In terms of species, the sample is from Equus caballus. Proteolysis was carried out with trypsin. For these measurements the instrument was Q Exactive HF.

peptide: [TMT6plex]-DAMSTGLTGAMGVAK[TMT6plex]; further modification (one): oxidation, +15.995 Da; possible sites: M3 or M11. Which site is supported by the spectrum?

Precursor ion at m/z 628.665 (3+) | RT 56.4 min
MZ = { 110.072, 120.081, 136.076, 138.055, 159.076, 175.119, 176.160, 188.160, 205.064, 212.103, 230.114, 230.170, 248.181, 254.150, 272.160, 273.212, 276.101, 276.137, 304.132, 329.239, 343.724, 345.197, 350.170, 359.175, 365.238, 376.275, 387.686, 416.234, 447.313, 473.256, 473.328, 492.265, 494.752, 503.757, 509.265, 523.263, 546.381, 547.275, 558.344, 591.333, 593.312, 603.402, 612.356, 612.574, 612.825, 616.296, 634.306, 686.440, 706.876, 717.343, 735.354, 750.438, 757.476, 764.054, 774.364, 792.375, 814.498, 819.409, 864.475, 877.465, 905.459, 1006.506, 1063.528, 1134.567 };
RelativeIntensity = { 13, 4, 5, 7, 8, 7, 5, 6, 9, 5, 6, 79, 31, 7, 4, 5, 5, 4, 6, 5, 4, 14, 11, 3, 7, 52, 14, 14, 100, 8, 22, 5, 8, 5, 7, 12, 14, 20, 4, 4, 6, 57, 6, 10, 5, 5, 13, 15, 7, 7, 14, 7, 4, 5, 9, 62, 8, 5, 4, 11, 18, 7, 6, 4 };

A modification at M11 accounts for b3 at 547.275, b6 at 792.375 and b7 at 905.459, whereas one at M3 does not. M11 carries the modification: [TMT6plex]-DAMSTGLTGAM[Oxidation]GVAK[TMT6plex].

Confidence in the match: confident, 99%
Labelled peaks:
376.275 y1 +K[TMT6plex]
447.313 y2 +A
546.381 y3 +V
603.402 y4 +G
750.438 y5 +M[Oxidation]
345.197 b1 +[TMT6plex]-D
416.234 b2 +A
547.275 b3 +M
634.306 b4 +S
735.354 b5 +T
792.375 b6 +G
905.459 b7 +L
1006.506 b8 +T
1063.528 b9 +G
1134.567 b10 +A
686.440 y5-CH4SO
757.476 y6-CH4SO
814.498 y7-CH4SO
616.296 b4-H2O
717.343 b5-H2O
774.364 b6-H2O
877.465 a7
159.076 int(TG)
205.064 int(M[Oxidation]G)
212.103 int(TGA-H2O)
230.114 int(TGA)
254.150 int(TGL-H2O)
272.160 int(TGL)
276.101 int(GAM[Oxidation])
304.132 int(M[Oxidation]GV)
230.170 whole tag